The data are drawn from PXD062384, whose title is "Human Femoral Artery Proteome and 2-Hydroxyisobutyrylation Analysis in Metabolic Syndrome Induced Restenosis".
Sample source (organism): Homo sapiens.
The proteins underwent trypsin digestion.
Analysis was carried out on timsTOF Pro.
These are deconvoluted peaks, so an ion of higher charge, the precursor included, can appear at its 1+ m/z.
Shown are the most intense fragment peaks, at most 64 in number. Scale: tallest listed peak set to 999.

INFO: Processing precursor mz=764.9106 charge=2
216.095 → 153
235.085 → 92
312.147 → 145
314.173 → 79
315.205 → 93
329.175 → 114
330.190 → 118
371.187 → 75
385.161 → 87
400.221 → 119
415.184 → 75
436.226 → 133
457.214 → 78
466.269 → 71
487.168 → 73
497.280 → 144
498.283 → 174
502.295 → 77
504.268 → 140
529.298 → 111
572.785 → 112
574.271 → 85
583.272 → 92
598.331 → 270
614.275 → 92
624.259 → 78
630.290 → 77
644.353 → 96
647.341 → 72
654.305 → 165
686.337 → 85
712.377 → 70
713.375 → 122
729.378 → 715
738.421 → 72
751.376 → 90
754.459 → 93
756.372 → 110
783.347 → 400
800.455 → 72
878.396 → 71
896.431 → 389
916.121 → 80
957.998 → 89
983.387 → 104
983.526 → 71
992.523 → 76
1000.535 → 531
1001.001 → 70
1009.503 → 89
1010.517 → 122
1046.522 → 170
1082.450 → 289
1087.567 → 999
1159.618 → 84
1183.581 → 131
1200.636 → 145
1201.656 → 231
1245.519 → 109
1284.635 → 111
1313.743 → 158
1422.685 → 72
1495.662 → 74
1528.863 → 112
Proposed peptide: SQILSGTLPQDELK
Est. probability: 90%
Other possibilities: none close
Chemical formula: C66H113N17O24 | Monoisotopic mass: 1527.8144 Da | Backbone bonds with an ion: 6 of 13 | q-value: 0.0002 | Protein: Dedicator of cytokinesis protein 1 (DOCK1, Q14185) | Organism: Homo sapiens | Order not fixed by the main ion series: S1-Q2, G6-L8, P9-Q10, D11-K14
Assignments:
b2: 216.095
y4: 504.268
b5: 529.298
int PQDEL: 583.272
y6: 729.378
b8: 800.455
y9: 1000.535
y10: 1087.567
y11: 1200.636
y12: 1313.743